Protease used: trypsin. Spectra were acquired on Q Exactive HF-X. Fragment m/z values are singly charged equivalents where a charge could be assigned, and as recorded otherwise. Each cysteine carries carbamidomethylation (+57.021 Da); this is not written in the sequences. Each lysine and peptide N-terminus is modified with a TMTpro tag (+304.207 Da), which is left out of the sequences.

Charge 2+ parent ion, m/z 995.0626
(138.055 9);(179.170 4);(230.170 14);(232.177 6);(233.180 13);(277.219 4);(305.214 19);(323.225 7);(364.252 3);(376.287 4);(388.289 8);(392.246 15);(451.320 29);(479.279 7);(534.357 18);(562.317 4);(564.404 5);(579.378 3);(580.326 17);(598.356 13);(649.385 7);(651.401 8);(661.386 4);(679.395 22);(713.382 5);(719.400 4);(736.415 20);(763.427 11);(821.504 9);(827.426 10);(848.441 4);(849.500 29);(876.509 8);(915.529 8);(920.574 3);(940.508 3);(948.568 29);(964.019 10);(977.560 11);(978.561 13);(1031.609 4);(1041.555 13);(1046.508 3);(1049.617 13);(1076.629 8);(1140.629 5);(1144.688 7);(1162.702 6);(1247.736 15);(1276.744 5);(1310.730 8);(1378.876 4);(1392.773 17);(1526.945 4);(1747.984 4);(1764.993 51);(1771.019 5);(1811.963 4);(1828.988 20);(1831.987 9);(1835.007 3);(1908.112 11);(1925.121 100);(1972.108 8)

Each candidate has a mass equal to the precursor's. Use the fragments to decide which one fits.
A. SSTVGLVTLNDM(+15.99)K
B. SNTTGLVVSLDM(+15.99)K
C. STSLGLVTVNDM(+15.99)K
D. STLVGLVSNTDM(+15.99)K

A, peptide SSTVGLVTLNDM(+15.99)K. In terms of matched b and y ions, the counts are 18 for A, 7 for B, 8 for C and 5 for D.

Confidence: 0.99
Ions assigned: 305.21 intact tag; 364.25 a1; 392.25 b1; 451.32 y1; 479.28 b2; 534.36 y2-CH4SO; 562.32 b3-H2O; 580.33 b3; 598.36 y2; 649.39 y3-CH4SO; 651.40 a4; 661.39 b4-H2O; 679.40 b4; 713.38 y3; 736.42 b5; 763.43 y4-CH4SO; 821.50 a6; 827.43 y4; 849.50 b6; 876.51 y5-CH4SO; 920.57 a7; 940.51 y5; 948.57 b7; 977.56 y6-CH4SO; 978.56 y6-CH4SO iso1; 1031.61 b8-H2O; 1041.56 y6; 1049.62 b8; 1076.63 y7-CH4SO; 1140.63 y7; 1144.69 b9-H2O; 1162.70 b9; 1276.74 b10; 1310.73 y9; 1392.77 y10-NH3